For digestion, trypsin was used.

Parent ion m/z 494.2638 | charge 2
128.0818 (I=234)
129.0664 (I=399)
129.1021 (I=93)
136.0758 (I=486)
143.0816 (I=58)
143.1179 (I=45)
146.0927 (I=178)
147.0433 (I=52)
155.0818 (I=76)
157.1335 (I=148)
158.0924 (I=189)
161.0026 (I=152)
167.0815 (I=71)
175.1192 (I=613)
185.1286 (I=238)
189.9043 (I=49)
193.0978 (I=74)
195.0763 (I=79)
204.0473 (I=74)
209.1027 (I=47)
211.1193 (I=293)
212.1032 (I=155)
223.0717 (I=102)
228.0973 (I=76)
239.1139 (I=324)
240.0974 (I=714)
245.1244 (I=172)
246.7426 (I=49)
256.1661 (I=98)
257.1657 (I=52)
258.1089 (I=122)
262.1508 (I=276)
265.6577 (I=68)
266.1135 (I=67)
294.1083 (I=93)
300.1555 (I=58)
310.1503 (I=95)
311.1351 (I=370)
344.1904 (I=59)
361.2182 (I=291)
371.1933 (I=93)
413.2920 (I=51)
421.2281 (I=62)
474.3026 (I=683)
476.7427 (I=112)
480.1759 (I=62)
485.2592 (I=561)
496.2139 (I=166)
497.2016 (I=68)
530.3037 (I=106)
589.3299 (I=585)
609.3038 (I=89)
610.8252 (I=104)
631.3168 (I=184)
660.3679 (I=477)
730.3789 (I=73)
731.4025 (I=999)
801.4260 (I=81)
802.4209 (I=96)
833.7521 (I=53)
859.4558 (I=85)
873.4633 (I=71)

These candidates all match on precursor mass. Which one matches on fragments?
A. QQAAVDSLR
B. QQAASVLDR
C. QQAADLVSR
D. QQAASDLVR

Answer: C
Totals of matched b and y ions: 5 for A, 5 for B, 8 for C and 5 for D.

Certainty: 99%
Assignments:
175.1192: y1
262.1508: y2
361.2182: y3
474.3026: y4
589.3299: y5
660.3679: y6
731.4025: y7
859.4558: y8
158.0924: y1-NH3
245.1244: y2-NH3
344.1904: y3-NH3
421.2281: y8-H2O++
239.1139: b2-H2O
240.0974: b2-NH3
310.1503: b3-H2O
311.1351: b3-NH3
496.2139: b5-H2O
497.2016: b5-NH3
609.3038: b6-H2O
485.2592: precursor-H2O++
143.0816: internal AA
258.1089: internal AAD
300.1555: internal ADL
371.1933: internal AADL
Likely interfering peptide: IAAVGGQVDR (2+), giving b2 185.1286, b3 256.1661, y6 631.3168, y7 730.3789, y8 801.4260